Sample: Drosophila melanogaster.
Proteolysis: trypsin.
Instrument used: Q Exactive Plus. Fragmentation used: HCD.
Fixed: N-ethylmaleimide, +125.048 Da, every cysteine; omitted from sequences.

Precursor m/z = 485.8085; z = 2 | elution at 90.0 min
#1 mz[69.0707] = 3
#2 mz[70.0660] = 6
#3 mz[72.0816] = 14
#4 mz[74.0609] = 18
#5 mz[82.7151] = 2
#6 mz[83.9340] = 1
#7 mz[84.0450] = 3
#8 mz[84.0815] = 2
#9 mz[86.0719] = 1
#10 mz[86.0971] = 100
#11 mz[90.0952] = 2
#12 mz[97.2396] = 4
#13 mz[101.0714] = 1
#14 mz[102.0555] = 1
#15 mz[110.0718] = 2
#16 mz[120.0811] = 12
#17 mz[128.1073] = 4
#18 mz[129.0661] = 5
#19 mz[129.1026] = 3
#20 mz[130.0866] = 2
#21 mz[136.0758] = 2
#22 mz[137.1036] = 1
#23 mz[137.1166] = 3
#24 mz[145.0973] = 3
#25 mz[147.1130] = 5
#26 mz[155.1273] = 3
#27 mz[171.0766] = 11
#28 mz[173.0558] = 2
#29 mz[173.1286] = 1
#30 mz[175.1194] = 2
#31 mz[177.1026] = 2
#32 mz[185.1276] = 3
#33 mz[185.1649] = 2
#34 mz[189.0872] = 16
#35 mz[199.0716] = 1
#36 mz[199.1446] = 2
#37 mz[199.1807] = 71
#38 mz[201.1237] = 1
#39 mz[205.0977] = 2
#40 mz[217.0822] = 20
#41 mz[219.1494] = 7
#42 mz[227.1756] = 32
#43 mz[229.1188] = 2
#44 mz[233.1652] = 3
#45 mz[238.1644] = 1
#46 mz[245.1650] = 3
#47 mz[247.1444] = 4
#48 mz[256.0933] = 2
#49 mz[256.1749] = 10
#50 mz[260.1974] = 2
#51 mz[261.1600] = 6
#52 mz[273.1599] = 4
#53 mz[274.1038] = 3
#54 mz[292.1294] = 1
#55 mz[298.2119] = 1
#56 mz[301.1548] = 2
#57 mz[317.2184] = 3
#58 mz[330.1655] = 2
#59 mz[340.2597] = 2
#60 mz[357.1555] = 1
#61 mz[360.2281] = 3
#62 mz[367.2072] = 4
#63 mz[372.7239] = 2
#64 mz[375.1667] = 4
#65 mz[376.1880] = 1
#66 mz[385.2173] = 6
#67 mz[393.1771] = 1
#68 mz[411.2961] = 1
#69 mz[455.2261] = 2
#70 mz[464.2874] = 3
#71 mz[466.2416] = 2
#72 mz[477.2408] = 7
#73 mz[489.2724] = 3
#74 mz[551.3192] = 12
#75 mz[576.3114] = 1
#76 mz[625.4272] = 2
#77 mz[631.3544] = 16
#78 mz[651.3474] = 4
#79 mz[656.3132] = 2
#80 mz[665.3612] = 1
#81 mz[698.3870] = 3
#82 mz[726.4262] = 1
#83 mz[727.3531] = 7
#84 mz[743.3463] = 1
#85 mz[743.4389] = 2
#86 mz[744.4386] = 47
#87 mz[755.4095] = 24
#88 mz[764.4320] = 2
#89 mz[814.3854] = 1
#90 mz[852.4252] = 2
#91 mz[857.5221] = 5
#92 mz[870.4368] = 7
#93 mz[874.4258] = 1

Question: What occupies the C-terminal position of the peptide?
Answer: K, that is, lysine.

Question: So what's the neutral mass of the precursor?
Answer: 969.602 Da = 2 × (m/z − 1.00728).

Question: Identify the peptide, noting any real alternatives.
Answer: IIIFVETK[+8.0142]
Confidence in the match: high, 99%
Lower-ranked matches: n/a

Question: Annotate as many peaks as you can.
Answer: 86.0971: Imm-L/I; 199.1807: a2; 744.4386: y6; 227.1756: b2; 74.0609: Imm-T; 631.3544: y5; 72.0816: Imm-V; 120.0811: Imm-F; 256.1749: y2; 219.1494: int. FV-CO; 261.1600: int. IF; 385.2173: y3; 857.5221: y7; 247.1444: int. FV; 367.2072: y3-H2O; 137.1166: y1-H2O; 233.1652: int. IF-CO; 84.0450: Imm-E-H2O; 489.2724: int. IFVE; 155.1273: y1; 360.2281: int. IFV; 340.2597: b3; 372.7239: y6++; 330.1655: int. VET; 229.1188: int. VE; 726.4262: y6-H2O; 201.1237: int. VE-CO; 238.1644: y2-H2O; 376.1880: int. FVE; 102.0555: Imm-E

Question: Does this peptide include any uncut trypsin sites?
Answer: Count: 0.

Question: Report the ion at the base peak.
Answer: The peak at m/z 86.0971 belongs to Imm-L/I, i.e. the immonium ion of leucine or isoleucine.